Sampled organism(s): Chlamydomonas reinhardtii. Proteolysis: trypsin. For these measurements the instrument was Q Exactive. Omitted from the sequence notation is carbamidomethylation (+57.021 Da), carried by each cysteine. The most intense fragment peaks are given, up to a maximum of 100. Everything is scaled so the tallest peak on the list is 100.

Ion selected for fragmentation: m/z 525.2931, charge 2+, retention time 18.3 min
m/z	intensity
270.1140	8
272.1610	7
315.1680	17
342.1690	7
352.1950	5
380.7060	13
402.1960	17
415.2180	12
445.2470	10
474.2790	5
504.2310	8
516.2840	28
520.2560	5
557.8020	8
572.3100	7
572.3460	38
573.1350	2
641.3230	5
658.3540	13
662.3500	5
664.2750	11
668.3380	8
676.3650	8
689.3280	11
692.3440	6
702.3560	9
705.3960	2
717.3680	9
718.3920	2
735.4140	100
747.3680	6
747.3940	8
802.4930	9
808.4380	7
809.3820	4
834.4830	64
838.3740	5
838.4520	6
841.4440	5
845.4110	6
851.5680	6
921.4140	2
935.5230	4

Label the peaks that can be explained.
572.35 is y5 | 735.41 is y6 +Y | 834.48 is y7 +V | 935.52 is y8 +T | 315.17 is b3 +NTV | 676.37 is b6 +YVV | 747.39 is b7 +A | 718.39 is y6-NH3 | 658.35 is b6-H2O | 516.28 is precursor-H2O^2+

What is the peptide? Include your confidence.
NTVYVVAQR (confident)

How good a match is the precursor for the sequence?
Using the theoretical m/z of 525.2905, one obtains an error of +4.9 ppm.

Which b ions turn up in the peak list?
b3, b6 and b7.

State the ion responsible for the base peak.
m/z 735.4140 is labelled y6, which refers to the last 6 residues (YVVAQR), charge 1+.

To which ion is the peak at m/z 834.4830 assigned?
The signal at m/z 834.4830 is annotated y7: the last 7 residues (VYVVAQR), charge 1+.